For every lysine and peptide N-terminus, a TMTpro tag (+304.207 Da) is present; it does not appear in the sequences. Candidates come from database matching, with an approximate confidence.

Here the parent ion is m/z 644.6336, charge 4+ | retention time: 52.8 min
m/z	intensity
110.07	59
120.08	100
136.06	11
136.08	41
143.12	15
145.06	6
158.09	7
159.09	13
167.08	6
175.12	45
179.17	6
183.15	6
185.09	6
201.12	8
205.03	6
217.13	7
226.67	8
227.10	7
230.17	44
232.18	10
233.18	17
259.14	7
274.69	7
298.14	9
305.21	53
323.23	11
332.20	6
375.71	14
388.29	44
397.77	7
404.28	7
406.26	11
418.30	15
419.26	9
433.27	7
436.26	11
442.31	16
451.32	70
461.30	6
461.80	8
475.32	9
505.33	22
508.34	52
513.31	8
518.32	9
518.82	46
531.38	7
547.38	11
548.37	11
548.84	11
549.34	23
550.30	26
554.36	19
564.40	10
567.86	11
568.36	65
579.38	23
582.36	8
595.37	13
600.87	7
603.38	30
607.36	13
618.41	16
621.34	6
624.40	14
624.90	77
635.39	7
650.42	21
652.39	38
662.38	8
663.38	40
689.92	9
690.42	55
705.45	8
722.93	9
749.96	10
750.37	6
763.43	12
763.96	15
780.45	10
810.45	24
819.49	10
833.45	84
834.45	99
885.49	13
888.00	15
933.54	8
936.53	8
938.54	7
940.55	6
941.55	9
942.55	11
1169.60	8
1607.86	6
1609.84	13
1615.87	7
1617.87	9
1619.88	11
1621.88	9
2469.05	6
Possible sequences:
- GKQNVIMFVGLQGSGK: 0.99
Modified residues: only the fixed ones; Chemical formula: C97[13C]21H198N24[15N]6O30S; From protein: Signal recognition particle subunit SRP54 (SRP54, P61011); Location: 99-114; Protein's organism: Homo sapiens; Precursor neutral mass: 2574.505 Da; Stretches of unproven order: G1-K2, V9-L11
Matched peaks: [(120.08, "imm(F)"), (305.21, "whole tag"), (397.77, "b2²⁺"), (451.32, "y1"), (461.80, "b3²⁺"), (508.34, "y2"), (518.82, "b4²⁺"), (568.36, "b5²⁺"), (595.37, "y3"), (624.90, "b6²⁺"), (652.39, "y4"), (690.42, "b7²⁺"), (763.43, "y5-NH3"), (763.96, "b8²⁺"), (780.45, "y5"), (933.54, "y7-NH3")]

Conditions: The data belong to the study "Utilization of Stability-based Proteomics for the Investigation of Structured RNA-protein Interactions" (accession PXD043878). The sample originates from Homo sapiens. Conditions of this sample: strain: LNCaP; material: nuclear lysate. The protease here was trypsin. Acquisition details: instrument Orbitrap Exploris 480, fragmentation HCD.